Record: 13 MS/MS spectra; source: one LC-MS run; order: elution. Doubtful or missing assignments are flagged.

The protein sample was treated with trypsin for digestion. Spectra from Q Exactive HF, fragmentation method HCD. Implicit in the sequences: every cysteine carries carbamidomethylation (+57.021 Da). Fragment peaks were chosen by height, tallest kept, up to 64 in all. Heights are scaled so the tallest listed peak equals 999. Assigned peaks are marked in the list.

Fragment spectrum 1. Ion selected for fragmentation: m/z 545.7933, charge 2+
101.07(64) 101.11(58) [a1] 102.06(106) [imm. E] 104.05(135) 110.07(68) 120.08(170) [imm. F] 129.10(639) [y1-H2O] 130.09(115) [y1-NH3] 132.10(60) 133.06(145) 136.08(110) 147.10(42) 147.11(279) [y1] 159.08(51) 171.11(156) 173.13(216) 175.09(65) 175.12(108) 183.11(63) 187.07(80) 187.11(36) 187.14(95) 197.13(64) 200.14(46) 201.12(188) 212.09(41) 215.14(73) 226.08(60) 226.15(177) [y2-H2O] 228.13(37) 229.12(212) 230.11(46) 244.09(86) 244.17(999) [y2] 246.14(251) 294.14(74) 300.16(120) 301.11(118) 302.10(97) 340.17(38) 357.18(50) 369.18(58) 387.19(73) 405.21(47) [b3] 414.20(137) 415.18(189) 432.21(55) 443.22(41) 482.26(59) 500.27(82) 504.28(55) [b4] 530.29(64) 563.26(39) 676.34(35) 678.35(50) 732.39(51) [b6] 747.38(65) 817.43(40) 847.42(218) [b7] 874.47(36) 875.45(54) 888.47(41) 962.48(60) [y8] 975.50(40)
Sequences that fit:
* KFEVEVDPK | secure

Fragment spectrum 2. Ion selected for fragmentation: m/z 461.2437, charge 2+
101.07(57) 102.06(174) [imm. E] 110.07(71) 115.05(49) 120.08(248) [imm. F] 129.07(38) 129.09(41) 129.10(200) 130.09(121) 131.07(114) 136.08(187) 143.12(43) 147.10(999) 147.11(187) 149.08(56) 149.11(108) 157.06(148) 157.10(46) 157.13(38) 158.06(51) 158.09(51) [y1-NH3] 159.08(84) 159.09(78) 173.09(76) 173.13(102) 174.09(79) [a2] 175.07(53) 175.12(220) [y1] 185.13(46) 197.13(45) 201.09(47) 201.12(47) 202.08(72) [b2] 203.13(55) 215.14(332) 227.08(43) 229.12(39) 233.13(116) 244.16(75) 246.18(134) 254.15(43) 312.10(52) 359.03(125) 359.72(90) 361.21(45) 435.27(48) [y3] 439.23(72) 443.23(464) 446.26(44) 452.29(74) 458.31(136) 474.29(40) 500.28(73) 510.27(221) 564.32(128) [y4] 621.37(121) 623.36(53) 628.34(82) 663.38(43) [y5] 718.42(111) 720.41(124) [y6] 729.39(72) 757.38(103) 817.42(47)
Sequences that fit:
* NSGVEIFR | probable

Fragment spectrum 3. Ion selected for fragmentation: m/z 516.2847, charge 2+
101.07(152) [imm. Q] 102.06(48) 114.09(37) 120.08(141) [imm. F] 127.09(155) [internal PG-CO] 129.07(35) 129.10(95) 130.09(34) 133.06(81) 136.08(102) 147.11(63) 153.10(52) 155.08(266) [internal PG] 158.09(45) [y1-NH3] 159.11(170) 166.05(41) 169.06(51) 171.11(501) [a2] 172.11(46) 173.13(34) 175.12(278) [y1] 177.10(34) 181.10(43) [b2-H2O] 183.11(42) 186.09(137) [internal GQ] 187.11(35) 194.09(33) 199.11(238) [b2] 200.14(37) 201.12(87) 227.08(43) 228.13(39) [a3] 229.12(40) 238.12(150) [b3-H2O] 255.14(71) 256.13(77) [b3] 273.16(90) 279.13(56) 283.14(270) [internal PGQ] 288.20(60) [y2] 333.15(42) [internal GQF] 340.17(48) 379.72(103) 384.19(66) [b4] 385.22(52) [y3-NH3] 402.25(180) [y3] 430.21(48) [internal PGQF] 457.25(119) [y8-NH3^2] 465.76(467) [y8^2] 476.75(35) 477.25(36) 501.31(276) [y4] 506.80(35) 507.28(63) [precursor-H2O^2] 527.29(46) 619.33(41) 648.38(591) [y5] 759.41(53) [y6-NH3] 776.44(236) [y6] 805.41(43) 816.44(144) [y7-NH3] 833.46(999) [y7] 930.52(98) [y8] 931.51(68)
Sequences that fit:
* TPGQFVNIR | secure

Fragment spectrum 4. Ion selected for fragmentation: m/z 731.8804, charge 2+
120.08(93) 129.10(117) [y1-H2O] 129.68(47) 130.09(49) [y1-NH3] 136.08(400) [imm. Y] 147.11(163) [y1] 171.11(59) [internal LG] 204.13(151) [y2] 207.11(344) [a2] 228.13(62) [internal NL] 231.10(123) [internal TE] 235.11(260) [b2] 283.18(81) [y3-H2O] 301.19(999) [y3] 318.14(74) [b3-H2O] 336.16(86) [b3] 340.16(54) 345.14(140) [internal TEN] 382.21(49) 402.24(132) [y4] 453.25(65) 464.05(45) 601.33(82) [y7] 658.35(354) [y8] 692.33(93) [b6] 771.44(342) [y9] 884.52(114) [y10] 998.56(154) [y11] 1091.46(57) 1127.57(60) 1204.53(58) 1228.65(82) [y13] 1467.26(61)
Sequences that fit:
* AYTENLLGGAATPGK | secure

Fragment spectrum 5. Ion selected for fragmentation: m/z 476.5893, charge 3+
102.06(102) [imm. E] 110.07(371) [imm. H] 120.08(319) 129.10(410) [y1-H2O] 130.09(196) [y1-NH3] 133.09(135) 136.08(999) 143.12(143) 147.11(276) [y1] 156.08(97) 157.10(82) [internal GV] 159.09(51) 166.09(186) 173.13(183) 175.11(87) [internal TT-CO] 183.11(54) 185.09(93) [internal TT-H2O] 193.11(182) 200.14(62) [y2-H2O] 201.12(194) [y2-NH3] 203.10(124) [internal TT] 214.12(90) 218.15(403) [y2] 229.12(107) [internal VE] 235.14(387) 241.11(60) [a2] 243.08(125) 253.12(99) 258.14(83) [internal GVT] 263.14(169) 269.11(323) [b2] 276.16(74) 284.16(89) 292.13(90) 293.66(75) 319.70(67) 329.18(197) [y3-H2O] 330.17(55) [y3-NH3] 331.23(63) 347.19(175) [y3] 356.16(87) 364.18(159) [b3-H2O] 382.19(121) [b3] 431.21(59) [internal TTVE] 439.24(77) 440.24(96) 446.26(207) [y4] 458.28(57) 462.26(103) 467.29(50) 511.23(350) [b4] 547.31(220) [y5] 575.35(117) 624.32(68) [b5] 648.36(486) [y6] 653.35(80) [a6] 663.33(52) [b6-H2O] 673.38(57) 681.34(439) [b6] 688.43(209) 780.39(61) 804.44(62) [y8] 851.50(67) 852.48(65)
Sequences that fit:
* HMLELGVTTVEAK | secure

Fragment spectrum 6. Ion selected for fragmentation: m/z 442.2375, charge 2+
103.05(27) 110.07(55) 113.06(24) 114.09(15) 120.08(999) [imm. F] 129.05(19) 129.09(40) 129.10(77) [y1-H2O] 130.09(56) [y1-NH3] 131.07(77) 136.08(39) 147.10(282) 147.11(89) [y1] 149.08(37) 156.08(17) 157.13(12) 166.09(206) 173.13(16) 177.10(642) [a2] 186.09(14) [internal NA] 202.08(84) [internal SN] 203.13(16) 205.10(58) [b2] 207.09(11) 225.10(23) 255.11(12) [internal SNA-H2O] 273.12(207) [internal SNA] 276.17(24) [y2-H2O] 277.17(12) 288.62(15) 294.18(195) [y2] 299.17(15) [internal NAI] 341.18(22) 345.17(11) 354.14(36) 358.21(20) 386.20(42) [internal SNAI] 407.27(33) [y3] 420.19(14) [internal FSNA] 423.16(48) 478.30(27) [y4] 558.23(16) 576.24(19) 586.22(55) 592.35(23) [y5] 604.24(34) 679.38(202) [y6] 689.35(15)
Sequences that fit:
* GFSNAIFK | secure

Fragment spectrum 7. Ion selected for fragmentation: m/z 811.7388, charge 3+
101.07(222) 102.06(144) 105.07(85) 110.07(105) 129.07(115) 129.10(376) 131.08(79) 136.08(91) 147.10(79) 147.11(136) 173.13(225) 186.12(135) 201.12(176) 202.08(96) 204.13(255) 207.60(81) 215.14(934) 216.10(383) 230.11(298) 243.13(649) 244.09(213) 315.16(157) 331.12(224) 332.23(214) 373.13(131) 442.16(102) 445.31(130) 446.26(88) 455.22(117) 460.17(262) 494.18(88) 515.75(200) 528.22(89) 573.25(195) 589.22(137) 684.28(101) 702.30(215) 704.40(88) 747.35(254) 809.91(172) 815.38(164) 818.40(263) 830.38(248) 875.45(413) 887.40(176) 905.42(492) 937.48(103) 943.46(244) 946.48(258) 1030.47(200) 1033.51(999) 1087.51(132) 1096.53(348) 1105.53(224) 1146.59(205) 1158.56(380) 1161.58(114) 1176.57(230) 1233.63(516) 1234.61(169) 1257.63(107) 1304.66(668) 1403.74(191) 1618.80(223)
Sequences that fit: unidentified

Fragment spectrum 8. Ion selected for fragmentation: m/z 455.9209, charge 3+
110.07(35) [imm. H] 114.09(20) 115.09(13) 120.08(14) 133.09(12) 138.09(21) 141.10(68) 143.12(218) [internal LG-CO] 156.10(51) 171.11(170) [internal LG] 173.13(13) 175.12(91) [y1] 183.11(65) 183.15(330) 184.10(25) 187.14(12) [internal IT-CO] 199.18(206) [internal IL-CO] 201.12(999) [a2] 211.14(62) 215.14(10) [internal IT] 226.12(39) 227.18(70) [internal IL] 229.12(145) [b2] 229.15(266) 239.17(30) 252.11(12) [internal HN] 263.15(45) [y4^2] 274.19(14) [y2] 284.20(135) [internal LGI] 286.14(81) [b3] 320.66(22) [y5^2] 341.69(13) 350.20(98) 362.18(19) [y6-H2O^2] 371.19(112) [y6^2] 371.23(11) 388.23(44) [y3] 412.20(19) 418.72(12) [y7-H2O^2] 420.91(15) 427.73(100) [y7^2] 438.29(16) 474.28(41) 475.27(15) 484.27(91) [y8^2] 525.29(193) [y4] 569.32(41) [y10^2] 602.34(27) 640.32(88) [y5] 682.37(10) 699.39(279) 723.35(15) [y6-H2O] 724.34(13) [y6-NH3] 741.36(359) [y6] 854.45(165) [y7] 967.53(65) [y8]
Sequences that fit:
* DLGILITDHNVR | secure

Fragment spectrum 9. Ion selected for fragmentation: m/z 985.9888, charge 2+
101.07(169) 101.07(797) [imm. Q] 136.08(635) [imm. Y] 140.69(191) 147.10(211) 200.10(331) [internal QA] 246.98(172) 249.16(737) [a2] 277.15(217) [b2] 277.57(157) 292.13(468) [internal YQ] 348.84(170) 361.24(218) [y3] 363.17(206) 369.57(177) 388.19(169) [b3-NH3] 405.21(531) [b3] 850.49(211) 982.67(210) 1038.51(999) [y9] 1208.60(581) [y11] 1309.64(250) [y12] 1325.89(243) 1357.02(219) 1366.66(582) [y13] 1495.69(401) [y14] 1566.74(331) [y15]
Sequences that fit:
* IYQAEGTGIGYNDDITLK | probable

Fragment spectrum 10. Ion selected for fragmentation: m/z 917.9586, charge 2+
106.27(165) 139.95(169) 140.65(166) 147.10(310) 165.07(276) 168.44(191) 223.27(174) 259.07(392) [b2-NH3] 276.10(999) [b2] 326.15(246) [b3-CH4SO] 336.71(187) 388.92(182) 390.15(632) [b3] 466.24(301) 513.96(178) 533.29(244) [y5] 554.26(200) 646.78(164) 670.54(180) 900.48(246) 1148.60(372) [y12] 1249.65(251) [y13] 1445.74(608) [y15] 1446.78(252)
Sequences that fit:
* M(ox)QNPVTGSGGMLIGTVEK | probable

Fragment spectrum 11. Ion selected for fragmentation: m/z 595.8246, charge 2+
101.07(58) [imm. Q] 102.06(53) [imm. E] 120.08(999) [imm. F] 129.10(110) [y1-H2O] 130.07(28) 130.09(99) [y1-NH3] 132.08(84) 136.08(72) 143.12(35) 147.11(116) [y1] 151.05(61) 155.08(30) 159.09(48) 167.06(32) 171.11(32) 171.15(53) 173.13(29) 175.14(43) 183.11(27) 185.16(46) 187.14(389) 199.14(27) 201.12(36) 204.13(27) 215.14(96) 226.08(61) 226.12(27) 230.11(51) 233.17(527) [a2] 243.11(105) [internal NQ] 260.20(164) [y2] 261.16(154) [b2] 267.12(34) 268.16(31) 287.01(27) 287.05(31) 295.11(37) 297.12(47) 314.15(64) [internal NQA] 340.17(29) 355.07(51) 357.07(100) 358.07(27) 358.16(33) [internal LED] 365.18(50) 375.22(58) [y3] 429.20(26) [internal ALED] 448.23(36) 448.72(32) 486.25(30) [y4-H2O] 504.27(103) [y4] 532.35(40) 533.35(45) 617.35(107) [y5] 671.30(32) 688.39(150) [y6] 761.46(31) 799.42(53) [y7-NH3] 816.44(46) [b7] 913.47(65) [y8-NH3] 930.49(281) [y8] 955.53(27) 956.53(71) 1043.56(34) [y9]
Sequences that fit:
* FLNQALEDLK | secure

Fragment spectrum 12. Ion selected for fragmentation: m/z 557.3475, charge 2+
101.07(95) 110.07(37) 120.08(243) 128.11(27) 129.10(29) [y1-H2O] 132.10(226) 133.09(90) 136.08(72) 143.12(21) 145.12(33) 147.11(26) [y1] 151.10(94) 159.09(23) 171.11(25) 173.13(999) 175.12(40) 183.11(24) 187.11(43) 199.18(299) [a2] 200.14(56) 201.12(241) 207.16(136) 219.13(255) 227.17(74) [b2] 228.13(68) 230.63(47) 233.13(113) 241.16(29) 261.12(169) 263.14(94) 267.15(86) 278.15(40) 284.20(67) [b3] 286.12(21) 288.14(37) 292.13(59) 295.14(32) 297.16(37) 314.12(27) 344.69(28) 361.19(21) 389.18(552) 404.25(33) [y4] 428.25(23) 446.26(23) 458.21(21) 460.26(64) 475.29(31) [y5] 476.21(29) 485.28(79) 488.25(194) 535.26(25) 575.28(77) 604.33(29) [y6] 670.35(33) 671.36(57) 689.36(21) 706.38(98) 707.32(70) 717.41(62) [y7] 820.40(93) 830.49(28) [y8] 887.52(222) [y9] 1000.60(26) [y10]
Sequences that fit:
* IIGLLEASGIK | probable

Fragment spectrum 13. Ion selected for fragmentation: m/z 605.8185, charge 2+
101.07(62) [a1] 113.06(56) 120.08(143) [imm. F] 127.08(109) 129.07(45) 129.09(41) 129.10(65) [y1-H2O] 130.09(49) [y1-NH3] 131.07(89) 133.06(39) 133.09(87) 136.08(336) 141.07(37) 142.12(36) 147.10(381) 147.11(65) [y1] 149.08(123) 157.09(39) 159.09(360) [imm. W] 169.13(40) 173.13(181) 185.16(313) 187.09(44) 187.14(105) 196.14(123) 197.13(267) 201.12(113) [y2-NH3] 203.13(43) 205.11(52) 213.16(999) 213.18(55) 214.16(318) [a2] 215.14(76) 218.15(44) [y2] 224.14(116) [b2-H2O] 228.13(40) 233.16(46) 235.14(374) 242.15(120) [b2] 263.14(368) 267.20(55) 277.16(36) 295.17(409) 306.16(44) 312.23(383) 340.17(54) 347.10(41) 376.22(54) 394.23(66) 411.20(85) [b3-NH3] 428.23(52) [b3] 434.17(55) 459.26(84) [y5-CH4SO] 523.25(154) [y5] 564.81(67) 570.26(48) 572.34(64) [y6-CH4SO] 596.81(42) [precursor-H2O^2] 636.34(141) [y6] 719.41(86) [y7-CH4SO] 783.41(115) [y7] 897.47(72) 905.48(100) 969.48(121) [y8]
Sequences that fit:
* QLWFISAM(ox)AK | secure